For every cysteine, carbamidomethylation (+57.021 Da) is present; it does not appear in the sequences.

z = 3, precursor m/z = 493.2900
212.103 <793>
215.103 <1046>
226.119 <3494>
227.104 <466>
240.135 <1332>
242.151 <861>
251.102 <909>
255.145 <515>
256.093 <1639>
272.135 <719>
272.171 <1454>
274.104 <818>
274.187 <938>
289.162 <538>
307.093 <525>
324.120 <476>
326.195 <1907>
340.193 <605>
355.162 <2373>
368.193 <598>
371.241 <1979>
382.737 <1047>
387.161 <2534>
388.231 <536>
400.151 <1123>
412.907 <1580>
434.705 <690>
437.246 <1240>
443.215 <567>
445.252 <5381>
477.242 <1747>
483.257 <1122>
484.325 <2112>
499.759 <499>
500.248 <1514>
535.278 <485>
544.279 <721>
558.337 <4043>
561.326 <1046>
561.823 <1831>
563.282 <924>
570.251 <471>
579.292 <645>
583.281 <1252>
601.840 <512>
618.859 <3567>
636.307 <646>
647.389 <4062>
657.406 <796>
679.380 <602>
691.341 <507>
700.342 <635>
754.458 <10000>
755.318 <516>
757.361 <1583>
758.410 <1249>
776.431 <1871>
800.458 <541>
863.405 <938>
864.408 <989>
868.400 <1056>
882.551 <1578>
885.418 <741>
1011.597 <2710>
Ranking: {"AGIPQEKPVLGVNR": "99%"}
Elemental formula: C65H112N20O19; Calculated mass: 1476.8413 Da; Error: +4.7 ppm; Explained intensity: 43%; Cleavages seen: 9 of 13; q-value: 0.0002; Stretches of unproven order: A1-I3, P4-Q5, N13-R14
Peak assignments: [(754.46, "y7"), (445.25, "y4"), (558.34, "y5"), (618.86, "y11^2"), (1011.60, "y9"), (355.16, "internal-PQE"), (561.82, "y10-17^2"), (412.91, "y11^3"), (882.55, "y8"), (483.26, "internal-PQEK"), (561.33, "y10-18^2"), (242.15, "b3"), (657.41, "y6"), (272.14, "y2-17"), (679.38, "internal-PQEKPV"), (289.16, "y2"), (388.23, "y3")]

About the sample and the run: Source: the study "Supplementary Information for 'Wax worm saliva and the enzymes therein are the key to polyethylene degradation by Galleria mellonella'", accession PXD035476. Sample: Galleria mellonella. The sample: material: saliva; time: larva; medium: beeswax. The protease used was trypsin. Instrument of acquisition: Q Exactive HF.